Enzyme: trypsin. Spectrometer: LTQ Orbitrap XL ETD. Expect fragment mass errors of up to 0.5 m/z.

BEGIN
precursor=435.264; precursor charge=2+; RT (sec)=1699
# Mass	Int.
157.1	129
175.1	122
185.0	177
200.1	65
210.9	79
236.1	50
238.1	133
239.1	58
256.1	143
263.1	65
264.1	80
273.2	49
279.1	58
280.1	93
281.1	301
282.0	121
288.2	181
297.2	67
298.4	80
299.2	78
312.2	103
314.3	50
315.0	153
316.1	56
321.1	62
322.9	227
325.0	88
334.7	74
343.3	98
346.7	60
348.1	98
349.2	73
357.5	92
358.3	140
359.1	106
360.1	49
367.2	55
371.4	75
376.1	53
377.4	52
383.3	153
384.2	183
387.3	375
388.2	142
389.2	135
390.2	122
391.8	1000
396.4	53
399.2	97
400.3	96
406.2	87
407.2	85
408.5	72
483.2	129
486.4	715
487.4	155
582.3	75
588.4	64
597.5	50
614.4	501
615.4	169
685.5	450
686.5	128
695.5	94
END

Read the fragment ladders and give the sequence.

A neutral mass of 868.513 Da follows from the precursor at m/z 435.264 with charge 2+.

y series | from C-terminus | start H2O + H+ (19.018):
y1 175.1: +156.1 = R
y2 288.2: +113.1 = L/I
y3 387.3: +99.1 = V
y4 486.4: +99.1 = V
y5 614.4: +128.0 = K/Q
y6 685.5: +71.1 = A
From the end of the y ladder to the whole peptide (MH+): 184.0 = possibly A + L/I, or P + S (order not shown)

Take a proton (1.007) as the start and read the b series from the N-terminus:
b2 185.0: +184.0 = possibly A + L/I, or P + S (order not shown)
b3 256.1: +71.1 = A
b4 384.2: +128.1 = K/Q
b5 483.2: +99.0 = V
b6 582.3: +99.1 = V
b7 695.5: +113.2 = L/I
Last b ion to whole peptide (MH+, less water): 156.0 = R

What the steps support is [184.0]A(K/Q)VVLR; they leave the rest open. Each L may be isoleucine.

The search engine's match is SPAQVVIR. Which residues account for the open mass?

184.0: SP, 184.085 by calculation
Whole peptide: calculated 868.513 Da, measured 868.513.

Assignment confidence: firm
Ions assigned: 175.1 (y1), 288.2 (y2), 387.3 (y3), 486.4 (y4), 614.4 (y5), 685.5 (y6), 343.3 (y6^2), 391.8 (y7^2), 185.0 (b2), 256.1 (b3), 384.2 (b4), 483.2 (b5), 582.3 (b6), 695.5 (b7), 597.5 (y5-17), 238.1 (b3-18), 367.2 (b4-17), 157.1 (a2 or y1-18), 487.4 (y4 M+1), 615.4 (y5 M+1), 686.5 (y6 M+1)